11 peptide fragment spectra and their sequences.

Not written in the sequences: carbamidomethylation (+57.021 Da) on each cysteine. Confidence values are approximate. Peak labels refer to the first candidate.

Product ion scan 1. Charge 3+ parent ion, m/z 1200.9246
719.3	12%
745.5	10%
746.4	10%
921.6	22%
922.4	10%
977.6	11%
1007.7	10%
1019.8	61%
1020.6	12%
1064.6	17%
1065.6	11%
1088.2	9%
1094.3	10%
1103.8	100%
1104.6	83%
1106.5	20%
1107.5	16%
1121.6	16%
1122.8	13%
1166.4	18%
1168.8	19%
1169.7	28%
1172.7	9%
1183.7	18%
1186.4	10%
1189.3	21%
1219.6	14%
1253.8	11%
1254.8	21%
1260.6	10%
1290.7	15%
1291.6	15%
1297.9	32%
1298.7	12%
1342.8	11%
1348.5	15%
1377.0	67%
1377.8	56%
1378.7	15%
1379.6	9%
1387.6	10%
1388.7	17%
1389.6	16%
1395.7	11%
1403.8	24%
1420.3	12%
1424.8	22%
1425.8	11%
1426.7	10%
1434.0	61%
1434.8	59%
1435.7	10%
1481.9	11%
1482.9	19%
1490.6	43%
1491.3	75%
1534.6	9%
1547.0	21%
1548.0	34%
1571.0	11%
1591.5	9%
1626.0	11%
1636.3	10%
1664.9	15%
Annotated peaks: 745.5 y7; 1064.6 y10 +GFD; 1571.0 y14; 921.6 y16^2 +RD; 1019.8 y18^2 +PV; 1103.8 y20^2 +PA; 1348.5 y25^2; 1377.0 y26^2 +G; 1434.0 y27^2 +N; 1490.6 y28^2 +L; 1547.0 y29^2 +L; 1395.7 b14; 1297.9 y24^2 or b25^2; 1065.6 y10 isotope
Assignment: GYNSSLLNGTSLGMPAPVRDETFEGFDSVLIEGK
Match probability: 0.90
Alternative assignments: none
Error: +1.8 ppm | Cleavages seen: 11 of 33

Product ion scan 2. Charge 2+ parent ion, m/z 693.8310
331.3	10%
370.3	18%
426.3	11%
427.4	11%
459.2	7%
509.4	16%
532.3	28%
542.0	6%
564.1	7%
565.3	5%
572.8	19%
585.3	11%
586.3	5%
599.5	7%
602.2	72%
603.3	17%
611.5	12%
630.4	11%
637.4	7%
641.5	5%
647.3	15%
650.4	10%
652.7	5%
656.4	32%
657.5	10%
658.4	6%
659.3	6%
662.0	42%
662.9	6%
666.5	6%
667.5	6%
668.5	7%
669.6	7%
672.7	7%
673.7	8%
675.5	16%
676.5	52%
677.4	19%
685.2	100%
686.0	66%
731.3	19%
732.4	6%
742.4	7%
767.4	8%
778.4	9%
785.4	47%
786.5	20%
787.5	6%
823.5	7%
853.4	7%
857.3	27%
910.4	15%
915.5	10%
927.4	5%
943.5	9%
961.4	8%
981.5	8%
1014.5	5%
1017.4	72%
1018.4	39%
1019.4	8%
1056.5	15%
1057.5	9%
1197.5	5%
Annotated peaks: 331.3 y3 +VGR; 656.4 y6 +PVE; 785.4 y7 +E; 1014.5 y9 +ND; 572.8 y10^2 +E; 602.2 b5; 731.3 b6 +E; 927.4 b8 +PV; 1056.5 b9 +E; 767.4 y7-H2O; 585.3 b5-NH3; 910.4 b8-NH3; 459.2 a4; 685.2 parent-H2O^2; 586.3 b5-NH3 isotope; 603.3 b5 isotope; 657.5 y6 isotope; 732.4 b6 isotope; 786.5 y7 isotope; 1057.5 b9 isotope
Assignment: RSENDEPVEVGR
Match probability: 0.99
Alternative assignments: none
Error: -4.4 ppm | Cleavages seen: 6 of 11

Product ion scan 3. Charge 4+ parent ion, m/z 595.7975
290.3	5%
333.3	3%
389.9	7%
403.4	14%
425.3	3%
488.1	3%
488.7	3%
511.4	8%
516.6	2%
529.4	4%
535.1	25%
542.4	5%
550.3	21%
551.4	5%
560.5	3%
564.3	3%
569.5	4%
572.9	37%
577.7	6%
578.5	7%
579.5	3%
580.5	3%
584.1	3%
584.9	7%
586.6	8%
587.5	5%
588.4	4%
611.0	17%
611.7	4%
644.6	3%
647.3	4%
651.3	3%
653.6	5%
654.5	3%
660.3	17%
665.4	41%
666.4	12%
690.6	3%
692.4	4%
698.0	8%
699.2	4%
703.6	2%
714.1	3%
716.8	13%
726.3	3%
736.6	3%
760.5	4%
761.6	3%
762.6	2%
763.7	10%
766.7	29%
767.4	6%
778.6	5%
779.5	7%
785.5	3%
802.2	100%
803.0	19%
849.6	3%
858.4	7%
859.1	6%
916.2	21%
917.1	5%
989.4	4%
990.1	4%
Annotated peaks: 290.3 y2 +DR; 403.4 y3 +L; 550.3 y4 +F; 665.4 y5 +D; 766.7 b13^2; 802.2 b14^2 +A; 535.1 b14^3; 916.2 b16^2 +LD; 611.0 b16^3; 660.3 b17^3 +F; 698.0 b18^3 +L; 572.9 b15^3 or y10-H2O^2; 551.4 y4 isotope; 666.4 y5 isotope
Assignment: FVHNENQHLVSPEALDFLDR
Match probability: 0.99
Alternative assignments: none
Error: +0.1 ppm | Cleavages seen: 6 of 19

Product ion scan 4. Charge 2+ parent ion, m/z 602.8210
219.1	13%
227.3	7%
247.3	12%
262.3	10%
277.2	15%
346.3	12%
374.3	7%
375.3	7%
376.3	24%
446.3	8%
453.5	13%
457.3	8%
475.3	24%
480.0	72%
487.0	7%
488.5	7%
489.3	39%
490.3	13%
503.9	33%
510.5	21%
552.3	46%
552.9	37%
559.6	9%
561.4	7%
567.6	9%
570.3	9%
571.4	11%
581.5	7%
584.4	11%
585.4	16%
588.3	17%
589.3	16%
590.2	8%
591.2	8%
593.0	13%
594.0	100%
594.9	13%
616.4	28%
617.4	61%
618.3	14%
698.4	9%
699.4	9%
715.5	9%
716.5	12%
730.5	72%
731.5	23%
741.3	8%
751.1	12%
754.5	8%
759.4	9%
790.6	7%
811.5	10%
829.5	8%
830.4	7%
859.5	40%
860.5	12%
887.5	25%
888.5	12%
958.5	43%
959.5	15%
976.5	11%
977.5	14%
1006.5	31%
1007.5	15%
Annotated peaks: 262.3 y2 +SR; 376.3 y3 +N; 489.3 y4 +L; 617.4 y5 +Q; 730.5 y6 +L; 859.5 y7 +E; 1006.5 y8 +F; 503.9 y8^2; 552.3 y9^2 +P; 346.3 b3 +TPF; 475.3 b4 +E; 588.3 b5 +L; 716.5 b6 +Q; 829.5 b7 +L; 457.3 b4-H2O; 570.3 b5-H2O; 698.4 b6-H2O; 811.5 b7-H2O; 594.0 parent-H2O^2; 490.3 y4 isotope; 618.3 y5 isotope; 731.5 y6 isotope; 860.5 y7 isotope; 1007.5 y8 isotope
Assignment: TPFELQLNSR
Match probability: 0.99
Alternative assignments: none
Error: +2.2 ppm | Cleavages seen: 8 of 9

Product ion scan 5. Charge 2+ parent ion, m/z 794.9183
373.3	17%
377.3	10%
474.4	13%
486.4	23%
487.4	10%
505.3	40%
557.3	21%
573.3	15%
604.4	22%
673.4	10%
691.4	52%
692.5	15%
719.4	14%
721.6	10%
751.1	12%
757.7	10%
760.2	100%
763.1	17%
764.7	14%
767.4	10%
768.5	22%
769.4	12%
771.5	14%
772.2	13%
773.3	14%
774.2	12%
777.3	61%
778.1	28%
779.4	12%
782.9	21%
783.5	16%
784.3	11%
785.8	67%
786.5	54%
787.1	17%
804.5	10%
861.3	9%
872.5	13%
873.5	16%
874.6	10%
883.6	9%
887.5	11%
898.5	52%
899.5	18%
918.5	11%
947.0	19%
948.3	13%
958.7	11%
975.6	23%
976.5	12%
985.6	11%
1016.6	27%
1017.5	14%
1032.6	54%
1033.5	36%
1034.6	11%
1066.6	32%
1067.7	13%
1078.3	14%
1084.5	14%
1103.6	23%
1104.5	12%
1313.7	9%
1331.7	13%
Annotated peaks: 474.4 y4; 786.5 y7 +NVV; 887.5 y8 +T; 573.3 b5 or y5; 1016.6 y9 or b9; 785.8 parent-H2O^2
Assignment: MISQLETNVVAVER
Match probability: 0.90
Alternative assignments: none
Error: -4.4 ppm | Cleavages seen: 3 of 13

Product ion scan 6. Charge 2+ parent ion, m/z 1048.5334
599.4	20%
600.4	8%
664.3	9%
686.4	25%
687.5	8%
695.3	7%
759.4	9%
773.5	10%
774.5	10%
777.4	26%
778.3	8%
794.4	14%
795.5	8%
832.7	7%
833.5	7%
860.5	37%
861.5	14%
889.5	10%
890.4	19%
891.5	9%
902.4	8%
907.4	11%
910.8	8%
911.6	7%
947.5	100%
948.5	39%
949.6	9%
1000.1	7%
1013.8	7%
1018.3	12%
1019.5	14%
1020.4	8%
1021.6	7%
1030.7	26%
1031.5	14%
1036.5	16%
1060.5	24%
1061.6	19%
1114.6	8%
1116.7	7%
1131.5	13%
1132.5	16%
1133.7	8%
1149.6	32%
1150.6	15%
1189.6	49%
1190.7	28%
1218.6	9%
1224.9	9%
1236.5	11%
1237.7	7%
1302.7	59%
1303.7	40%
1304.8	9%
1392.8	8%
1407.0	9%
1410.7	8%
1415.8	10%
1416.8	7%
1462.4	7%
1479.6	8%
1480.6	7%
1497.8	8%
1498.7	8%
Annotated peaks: 599.4 y5; 686.4 y6 +S; 773.5 y7 +S; 860.5 y8 +S; 947.5 y9 +S; 1060.5 y10 +I; 1189.6 y11 +E; 1302.7 y12 +I; 1415.8 y13 +I; 794.4 b8; 907.4 b9 +I; 1036.5 b10 +E; 1149.6 b11 +I; 1236.5 b12 +S; 1410.7 b14 +SS; 1497.8 b15 +S; 664.3 b7-NH3; 777.4 b8-NH3; 889.5 b9-H2O; 890.4 b9-NH3; 1019.5 b10-NH3; 1131.5 b11-H2O; 1132.5 b11-NH3; 1218.6 b12-H2O; 1479.6 b15-H2O; 600.4 y5 isotope; 687.5 y6 isotope; 778.3 b8-NH3 isotope; 795.5 b8 isotope; 861.5 y8 isotope; 891.5 b9-NH3 isotope; 948.5 y9 isotope; 1020.4 b10-NH3 isotope; 1061.6 y10 isotope; 1133.7 b11-NH3 isotope; 1150.6 b11 isotope; 1190.7 y11 isotope; 1237.7 b12 isotope; 1303.7 y12 isotope; 1416.8 y13 isotope; 1498.7 b15 isotope
Assignment: GSMFSGNIIEISSSSPEILK
Match probability: 0.99
Alternative assignments: none
Error: +0.7 ppm | Cleavages seen: 9 of 19

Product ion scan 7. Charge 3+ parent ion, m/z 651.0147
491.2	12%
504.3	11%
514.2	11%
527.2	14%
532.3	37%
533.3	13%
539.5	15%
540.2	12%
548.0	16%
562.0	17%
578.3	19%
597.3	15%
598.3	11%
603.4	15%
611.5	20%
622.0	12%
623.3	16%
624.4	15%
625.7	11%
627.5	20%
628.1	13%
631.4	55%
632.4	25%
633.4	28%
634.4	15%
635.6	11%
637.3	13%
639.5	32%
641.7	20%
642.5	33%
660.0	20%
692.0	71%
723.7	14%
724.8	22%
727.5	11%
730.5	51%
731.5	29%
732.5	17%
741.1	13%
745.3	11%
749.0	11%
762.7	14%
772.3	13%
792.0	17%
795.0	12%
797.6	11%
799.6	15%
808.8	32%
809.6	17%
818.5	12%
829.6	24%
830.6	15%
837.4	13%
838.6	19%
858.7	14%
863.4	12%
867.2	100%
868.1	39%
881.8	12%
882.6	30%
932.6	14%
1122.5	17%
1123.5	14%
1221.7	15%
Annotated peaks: 532.3 y4; 631.4 y5 +V; 730.5 y6 +V; 829.6 y7 +V; 723.7 y12^2; 838.6 y14^2 +DD; 867.2 y15^2 +G; 1122.5 b10; 562.0 b10^2; 1221.7 b11 +V; 611.5 b11^2; 533.3 y4 isotope; 632.4 y5 isotope; 731.5 y6 isotope; 830.6 y7 isotope; 1123.5 b10 isotope
Assignment: AFGDDLKDFLVVVFTHK
Match probability: 0.90
Alternative assignments: none
Error: -1.4 ppm | Cleavages seen: 7 of 16

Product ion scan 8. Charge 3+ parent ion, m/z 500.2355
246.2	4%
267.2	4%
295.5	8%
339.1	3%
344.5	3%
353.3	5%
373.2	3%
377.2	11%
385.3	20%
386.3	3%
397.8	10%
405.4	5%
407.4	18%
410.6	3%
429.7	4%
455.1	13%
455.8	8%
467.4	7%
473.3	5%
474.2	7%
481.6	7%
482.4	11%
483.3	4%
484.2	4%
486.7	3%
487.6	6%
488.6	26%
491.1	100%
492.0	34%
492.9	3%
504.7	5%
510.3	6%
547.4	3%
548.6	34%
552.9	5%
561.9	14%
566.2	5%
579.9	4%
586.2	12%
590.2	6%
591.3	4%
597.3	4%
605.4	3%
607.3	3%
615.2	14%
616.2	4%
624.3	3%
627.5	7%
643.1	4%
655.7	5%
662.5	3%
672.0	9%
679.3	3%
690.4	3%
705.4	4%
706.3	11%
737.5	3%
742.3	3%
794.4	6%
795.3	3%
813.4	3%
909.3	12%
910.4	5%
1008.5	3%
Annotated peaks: 377.2 y3 +SDR; 491.1 y4 +N; 590.2 y5 +V; 295.5 y5^2; 705.4 y6 +D; 410.6 y7^2 +D; 566.2 b4; 679.3 b5 +L; 794.4 b6 +D; 397.8 b6^2; 909.3 b7 +D; 455.1 b7^2; 1008.5 b8 +V; 504.7 b8^2; 561.9 b9^2 +N; 474.2 y4-NH3; 492.0 y4 isotope; 795.3 b6 isotope; 910.4 b7 isotope
Assignment: FRFDLDDVNSDR
Match probability: 0.99
Alternative assignments: none
Error: -0.1 ppm | Cleavages seen: 6 of 11

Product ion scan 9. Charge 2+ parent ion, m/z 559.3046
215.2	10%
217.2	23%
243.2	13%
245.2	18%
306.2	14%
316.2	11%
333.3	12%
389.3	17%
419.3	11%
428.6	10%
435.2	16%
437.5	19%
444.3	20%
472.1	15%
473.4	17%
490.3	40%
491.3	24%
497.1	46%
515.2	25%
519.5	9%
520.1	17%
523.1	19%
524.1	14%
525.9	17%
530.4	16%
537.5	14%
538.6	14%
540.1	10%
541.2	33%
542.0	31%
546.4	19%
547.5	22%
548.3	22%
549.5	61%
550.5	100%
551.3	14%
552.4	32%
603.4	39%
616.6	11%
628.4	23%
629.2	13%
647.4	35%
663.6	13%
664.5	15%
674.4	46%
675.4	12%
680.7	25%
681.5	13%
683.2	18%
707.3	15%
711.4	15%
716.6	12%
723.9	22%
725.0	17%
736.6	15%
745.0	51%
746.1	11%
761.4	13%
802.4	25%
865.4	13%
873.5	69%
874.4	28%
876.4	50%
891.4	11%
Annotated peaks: 389.3 y3 +VDR; 490.3 y4 +T; 603.4 y5 +L; 674.4 y6 +A; 802.4 y7 +Q; 873.5 y8 +A; 437.5 y8^2; 245.2 b2 +ML; 316.2 b3 +A; 444.3 b4 +Q; 515.2 b5 +A; 628.4 b6 +L; 711.4 b7-H2O; 217.2 a2; 550.5 parent-H2O^2; 675.4 y6 isotope; 874.4 y8 isotope
Assignment: MLAQALTVDR
Match probability: 0.99
Alternative assignments: none
Error: -1.3 ppm | Cleavages seen: 6 of 9

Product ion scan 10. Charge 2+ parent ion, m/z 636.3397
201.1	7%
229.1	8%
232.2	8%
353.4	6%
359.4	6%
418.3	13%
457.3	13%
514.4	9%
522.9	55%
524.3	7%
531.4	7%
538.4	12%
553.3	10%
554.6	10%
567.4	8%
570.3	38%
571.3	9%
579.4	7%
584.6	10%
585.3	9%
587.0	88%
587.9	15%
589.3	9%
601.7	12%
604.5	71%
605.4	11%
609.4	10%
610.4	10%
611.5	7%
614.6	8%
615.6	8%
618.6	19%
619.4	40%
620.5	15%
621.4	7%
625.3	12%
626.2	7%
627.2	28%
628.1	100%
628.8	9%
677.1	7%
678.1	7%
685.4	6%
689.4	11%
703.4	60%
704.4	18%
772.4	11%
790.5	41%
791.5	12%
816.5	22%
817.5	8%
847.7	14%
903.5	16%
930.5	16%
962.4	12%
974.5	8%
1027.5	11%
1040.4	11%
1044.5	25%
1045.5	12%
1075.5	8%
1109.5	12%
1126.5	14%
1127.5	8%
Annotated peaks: 232.2 y2 +GR; 418.3 y4 +GE; 531.4 y5 +L; 962.4 y9; 1075.5 y10 +L; 538.4 y10^2; 587.0 y11^2 +P; 1040.4 b10
Assignment: VPLGNM[Oxidation]LLGEGR
Match probability: 0.98
Alternative assignments: none
Error: -4.3 ppm | Cleavages seen: 6 of 11

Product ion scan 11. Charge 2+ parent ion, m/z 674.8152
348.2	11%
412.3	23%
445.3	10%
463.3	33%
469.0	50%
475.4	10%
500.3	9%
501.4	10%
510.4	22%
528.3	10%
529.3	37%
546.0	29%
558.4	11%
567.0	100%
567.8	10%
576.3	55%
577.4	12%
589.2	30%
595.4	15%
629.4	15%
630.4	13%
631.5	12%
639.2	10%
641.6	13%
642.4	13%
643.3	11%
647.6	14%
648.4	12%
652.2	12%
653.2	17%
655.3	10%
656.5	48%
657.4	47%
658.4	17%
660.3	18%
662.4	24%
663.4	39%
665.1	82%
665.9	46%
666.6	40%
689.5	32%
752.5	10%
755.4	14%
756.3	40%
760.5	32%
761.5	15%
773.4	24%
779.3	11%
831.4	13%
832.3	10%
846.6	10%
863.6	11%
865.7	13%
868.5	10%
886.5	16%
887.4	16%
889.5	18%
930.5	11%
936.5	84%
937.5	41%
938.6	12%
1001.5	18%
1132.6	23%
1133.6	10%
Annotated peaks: 348.2 y3 +SNK; 463.3 y4 +D; 576.3 y5 +L; 689.5 y6 +I; 760.5 y7 +A; 889.5 y8 +E; 1132.6 y10 +NE; 567.0 y10^2; 589.2 b5; 660.3 b6 +A; 773.4 b7 +I; 886.5 b8 +L; 1001.5 b9 +D; 755.4 b7-H2O; 756.3 b7-NH3; 445.3 y4-H2O or y8^2; 665.9 parent-H2O^2; 577.4 y5 isotope; 761.5 y7 isotope; 1133.6 y10 isotope
Assignment: SENEEAILDSNK
Match probability: 0.99
Alternative assignments: none
Error: +0.3 ppm | Cleavages seen: 7 of 11

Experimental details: Sampled organism(s): Magallana gigas. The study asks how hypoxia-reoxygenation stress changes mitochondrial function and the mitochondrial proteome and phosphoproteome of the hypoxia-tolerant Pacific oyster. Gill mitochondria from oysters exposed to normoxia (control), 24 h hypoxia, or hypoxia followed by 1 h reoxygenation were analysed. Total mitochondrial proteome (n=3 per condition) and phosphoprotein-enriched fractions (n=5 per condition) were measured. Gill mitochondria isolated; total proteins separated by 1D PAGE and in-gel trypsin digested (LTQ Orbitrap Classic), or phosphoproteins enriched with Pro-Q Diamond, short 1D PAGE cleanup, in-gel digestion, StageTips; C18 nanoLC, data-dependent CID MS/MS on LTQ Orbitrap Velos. The peptides come from proteins digested with trypsin. Fragment tolerance: 0.5 m/z.